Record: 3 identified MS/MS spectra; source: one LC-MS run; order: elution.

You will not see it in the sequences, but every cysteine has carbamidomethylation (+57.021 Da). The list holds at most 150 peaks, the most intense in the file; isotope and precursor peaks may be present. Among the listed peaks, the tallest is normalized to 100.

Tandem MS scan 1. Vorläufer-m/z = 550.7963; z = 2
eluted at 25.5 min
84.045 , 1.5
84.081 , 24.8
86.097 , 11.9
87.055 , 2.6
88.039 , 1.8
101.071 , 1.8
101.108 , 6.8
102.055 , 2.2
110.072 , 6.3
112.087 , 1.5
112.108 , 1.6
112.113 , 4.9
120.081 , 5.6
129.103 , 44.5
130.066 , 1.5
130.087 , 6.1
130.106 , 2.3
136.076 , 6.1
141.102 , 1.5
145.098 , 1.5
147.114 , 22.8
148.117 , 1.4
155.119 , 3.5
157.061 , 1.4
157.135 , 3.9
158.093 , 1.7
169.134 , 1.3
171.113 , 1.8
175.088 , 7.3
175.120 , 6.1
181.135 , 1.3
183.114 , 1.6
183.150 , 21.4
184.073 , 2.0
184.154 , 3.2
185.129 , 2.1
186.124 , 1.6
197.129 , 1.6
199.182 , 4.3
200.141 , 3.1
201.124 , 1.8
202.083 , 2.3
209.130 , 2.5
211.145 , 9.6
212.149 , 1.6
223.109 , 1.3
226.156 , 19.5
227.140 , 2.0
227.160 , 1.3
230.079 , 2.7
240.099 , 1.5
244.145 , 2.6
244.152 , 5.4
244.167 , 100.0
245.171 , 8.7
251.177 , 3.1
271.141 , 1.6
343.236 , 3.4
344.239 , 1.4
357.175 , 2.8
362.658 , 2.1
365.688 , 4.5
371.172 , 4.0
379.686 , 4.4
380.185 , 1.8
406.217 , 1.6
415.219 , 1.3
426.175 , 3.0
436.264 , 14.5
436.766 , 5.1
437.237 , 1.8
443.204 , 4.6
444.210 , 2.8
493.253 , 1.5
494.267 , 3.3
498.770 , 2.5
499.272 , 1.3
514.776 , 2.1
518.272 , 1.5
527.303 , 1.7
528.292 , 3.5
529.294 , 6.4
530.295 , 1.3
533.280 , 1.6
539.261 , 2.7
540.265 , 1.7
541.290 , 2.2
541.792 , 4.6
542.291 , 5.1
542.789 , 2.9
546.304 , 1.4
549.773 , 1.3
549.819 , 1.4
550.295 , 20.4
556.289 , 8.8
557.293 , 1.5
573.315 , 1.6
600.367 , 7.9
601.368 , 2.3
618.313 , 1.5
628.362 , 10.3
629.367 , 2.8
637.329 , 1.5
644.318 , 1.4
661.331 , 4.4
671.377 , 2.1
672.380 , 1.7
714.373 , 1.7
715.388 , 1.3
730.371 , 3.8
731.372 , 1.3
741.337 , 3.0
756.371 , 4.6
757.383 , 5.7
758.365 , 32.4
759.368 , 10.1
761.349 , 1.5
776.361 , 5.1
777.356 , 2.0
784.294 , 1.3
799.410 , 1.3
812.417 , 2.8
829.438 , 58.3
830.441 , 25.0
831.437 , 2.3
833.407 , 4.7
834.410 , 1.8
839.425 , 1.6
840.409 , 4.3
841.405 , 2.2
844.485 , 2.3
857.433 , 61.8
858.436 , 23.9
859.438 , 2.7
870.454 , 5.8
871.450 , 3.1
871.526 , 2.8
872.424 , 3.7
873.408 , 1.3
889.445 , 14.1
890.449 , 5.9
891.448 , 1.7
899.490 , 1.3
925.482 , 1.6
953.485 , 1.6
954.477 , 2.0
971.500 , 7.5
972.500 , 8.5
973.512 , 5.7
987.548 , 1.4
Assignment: NDGRIW[+15.9949]VPK, high, 90%
Protein's organism: Prevotella intermedia | Observed mass: 1099.578 Da
Peaks accounted for: y2 (244.17), b7 (857.43), a7 (829.44), y1-H2O (129.10), b6 (758.37), a7 isotope (830.44), imm K-NH3 (84.08), b7 isotope (858.44), y1 (147.11), y2-H2O (226.16), y7^2 (436.26), imm L/I (86.10), b6 isotope (759.37), b5 (556.29), y2 isotope (245.17), imm K (101.11), int GRIW[+15.9949] (529.29), y1-NH3 (130.09), y7^2 isotope (436.77), precursor-NH3^2 (542.29), b4 (443.20), precursor-H2O^2 (541.79), b6^2 (379.69), b7-NH3 (840.41), b6-NH3^2 (371.17), a6 (730.37), y4-NH3 (528.29), y3 (343.24), b4-NH3 (426.18), b6-NH3 (741.34), precursor-NH3^2 isotope (542.79), b4 isotope (444.21), y7 (871.53), b7 2nd isotope (859.44), b5-NH3 (539.26), b2 (230.08), a1 (87.06), a7 2nd isotope (831.44), a2 (202.08), y1-H2O isotope (130.11), b7-NH3 isotope (841.41), b8 (954.48), y2-NH3 (227.14), b6^2 isotope (380.19), imm D (88.04), y4-H2O (527.30), b5-NH3 isotope (540.27), b7-H2O (839.43), int VP (197.13), imm R-NH3 (112.09), b5 isotope (557.29), y1 isotope (148.12), y3 isotope (344.24), int GRIW[+15.9949] isotope (530.30), y2-H2O isotope (227.16), a6 isotope (731.37), int VP-CO (169.13)

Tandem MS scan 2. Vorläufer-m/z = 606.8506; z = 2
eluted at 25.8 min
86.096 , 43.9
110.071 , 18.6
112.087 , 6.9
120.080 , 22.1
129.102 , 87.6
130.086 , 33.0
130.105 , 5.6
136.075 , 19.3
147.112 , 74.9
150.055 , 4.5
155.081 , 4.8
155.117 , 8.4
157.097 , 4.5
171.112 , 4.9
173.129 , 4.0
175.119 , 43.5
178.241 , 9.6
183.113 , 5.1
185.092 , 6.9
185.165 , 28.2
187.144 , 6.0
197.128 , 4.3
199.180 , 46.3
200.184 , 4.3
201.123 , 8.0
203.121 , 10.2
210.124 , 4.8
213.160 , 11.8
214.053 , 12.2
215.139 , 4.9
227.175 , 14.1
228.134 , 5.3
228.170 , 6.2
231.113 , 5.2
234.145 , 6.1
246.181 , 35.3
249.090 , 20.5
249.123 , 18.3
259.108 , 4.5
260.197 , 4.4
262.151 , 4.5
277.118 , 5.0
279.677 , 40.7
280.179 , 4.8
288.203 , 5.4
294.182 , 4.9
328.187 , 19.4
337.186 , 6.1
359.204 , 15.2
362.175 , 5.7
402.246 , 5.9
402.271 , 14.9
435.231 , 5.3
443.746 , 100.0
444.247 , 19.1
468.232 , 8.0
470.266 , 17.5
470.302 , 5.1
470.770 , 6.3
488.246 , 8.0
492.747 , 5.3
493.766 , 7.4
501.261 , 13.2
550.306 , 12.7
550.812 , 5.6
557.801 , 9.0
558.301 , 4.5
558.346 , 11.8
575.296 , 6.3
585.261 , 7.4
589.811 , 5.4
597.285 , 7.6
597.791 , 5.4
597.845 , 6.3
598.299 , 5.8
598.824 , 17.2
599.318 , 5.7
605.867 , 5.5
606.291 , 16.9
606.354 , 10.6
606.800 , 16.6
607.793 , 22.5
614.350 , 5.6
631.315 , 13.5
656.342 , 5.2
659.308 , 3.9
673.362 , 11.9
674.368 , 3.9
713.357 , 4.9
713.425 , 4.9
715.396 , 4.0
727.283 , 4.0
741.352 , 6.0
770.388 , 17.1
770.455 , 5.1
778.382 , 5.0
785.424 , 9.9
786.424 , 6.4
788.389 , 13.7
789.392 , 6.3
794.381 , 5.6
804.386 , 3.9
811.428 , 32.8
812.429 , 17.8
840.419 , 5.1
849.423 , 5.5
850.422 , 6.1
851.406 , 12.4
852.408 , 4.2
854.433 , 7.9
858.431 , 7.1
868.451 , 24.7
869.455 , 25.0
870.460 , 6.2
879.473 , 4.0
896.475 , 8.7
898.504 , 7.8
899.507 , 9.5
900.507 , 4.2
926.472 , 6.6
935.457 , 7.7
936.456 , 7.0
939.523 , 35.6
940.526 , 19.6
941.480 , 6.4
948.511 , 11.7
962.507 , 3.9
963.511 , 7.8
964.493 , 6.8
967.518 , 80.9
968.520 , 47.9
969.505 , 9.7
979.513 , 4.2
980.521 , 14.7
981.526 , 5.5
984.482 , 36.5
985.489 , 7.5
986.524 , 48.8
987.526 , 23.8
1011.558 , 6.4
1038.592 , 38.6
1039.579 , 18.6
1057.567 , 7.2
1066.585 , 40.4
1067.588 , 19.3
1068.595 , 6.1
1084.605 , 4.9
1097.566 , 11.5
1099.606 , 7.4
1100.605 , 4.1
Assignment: LLSERPDGVVK, very high, 99%
Observed mass: 1211.687 Da
Peaks accounted for: y1-H2O (129.10), b9 (967.52), y1 (147.11), y9 (986.52), b9 isotope (968.52), a2 (199.18), imm L/I (86.10), b10 (1066.59), a10 (1038.59), a9 (939.52), y2 (246.18), y1-NH3 (130.09), b7 (811.43), b8 isotope (869.46), b8 (868.45), y9 isotope (987.53), a9 isotope (940.53), b10 isotope (1067.59), b7 isotope (812.43), y4 (402.27), b2 (227.18), y10^2 (550.31), y9-NH3 (969.51), y10 (1099.61), y9^2 (493.77), imm R-NH3 (112.09), precursor-H2O^2 (597.85), b8 2nd isotope (870.46), y2-H2O (228.17), b10 2nd isotope (1068.60), y10^2 isotope (550.81), y1-H2O isotope (130.11), y6 (614.35), y7 (770.46), a2 isotope (200.18), y10 isotope (1100.61)

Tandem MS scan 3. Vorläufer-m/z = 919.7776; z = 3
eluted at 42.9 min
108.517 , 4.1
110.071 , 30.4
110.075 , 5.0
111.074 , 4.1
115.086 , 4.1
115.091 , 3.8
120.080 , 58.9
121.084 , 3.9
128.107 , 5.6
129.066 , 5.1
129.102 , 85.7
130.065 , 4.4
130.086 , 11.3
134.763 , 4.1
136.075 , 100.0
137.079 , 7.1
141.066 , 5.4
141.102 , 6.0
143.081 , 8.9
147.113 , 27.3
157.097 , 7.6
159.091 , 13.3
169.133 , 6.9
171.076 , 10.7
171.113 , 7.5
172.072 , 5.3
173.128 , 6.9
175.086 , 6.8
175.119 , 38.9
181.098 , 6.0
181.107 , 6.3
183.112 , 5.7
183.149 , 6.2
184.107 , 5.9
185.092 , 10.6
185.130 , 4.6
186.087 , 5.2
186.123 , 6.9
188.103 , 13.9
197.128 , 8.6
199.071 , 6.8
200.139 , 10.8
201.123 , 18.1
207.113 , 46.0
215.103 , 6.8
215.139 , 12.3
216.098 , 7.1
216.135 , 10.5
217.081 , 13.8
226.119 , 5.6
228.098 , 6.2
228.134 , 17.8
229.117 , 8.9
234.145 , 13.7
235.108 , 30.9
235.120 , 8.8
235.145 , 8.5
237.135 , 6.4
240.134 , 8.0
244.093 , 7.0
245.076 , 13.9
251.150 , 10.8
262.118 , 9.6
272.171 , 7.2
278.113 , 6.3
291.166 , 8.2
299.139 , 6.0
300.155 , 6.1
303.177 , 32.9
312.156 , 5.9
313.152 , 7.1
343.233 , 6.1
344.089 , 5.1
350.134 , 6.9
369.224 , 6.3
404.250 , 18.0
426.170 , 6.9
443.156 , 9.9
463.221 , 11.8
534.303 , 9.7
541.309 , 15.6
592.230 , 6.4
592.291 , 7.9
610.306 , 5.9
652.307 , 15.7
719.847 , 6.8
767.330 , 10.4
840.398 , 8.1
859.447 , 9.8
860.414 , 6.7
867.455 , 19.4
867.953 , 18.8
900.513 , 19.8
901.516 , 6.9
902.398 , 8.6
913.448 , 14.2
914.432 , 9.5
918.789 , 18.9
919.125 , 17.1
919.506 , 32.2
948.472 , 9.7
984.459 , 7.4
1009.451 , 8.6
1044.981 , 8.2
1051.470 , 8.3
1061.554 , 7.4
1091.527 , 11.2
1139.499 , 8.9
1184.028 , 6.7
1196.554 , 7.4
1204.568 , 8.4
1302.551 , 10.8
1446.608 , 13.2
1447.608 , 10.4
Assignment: AYIDITDDDPNTQSYNKFLHLGSK selected as M+2, high, 90%
Observed mass: 2756.311 Da (M+2 peak)
Peaks accounted for: imm Y (136.08), y1-H2O (129.10), imm F (120.08), a2 (207.11), b2 (235.11), imm H (110.07), y1 (147.11), y15^2 (867.46), y15^2 isotope (867.95), y4 (404.25), y5 (541.31), y2 (234.15), b4 (463.22), y1-NH3 (130.09), y2-H2O (216.14), y21^2 (1204.57), b18^2 (1051.47), y3 (291.17), imm Y isotope (137.08), int PNT (313.15), imm H isotope (111.07), imm F isotope (121.08)

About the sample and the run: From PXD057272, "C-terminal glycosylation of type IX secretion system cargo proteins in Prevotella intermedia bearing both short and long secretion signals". The sample originates from Prevotella intermedia ATCC 25611 = DSM 20706. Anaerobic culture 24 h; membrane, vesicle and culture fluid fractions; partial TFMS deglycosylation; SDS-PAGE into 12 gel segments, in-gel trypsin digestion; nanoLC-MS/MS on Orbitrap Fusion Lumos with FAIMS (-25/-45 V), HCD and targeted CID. Experimental condition: strain: ATCC 25611; medium: brain-heart infusion and tryptic soy broth with hemin, vitamin K and cysteine; time: 24 h growth. Enzyme used for proteolysis: trypsin. The experiment used Orbitrap Fusion Lumos as its mass spectrometer.